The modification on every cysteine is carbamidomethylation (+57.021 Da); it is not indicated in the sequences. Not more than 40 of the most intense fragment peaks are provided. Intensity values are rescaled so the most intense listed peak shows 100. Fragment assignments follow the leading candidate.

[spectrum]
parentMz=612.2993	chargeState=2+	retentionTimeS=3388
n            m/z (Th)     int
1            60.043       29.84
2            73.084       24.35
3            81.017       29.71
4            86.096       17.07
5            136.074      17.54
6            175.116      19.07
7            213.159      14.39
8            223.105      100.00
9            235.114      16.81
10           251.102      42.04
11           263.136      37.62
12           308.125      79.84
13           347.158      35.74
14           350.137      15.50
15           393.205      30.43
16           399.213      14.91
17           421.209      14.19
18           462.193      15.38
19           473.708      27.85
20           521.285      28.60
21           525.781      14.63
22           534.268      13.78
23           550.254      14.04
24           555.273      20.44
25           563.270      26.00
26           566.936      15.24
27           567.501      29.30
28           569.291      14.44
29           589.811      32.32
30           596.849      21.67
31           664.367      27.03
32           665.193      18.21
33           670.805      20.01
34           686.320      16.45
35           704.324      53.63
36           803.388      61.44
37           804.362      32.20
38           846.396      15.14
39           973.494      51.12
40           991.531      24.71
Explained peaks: 86.10 Imm-L/I | 136.07 Imm-Y | 175.12 y(1) | 213.16 internal-LV | 223.11 a(2) | 251.10 b(2) | 308.13 b(3) | 421.21 b(4) | 462.19 y(4) | 686.32 y(6)-H2O | 704.32 y(6) | 803.39 y(7) | 973.49 y(9)
Possible peptides: {"SYGLVELDGDR": "near certain, 99%"}
Mods: none | Bond coverage: 6 of 10 | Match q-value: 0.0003 | Species: Haloferax mediterranei | Precursor neutral mass: 1222.584 Da | Order taken from the database: S1-Y2, E6-L7, D8-D10

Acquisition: Organism of origin: Haloferax mediterranei ATCC 33500. The sample: strain: R-4 (ATCC 33500); material: membrane fraction (detergent micelles); genotype: wild type; treatment: anaerobic with 50 mM nitrate (denitrifying); time: 6 days anaerobic incubation; medium: 20% salt water with 0.5% yeast extract; extract: Triton X-100 solubilised membrane proteins; method: reversed-phase peptide LC, positive ESI QTOF, Auto MS/MS. Protease for the digest: trypsin. Which fragmentation method? CID.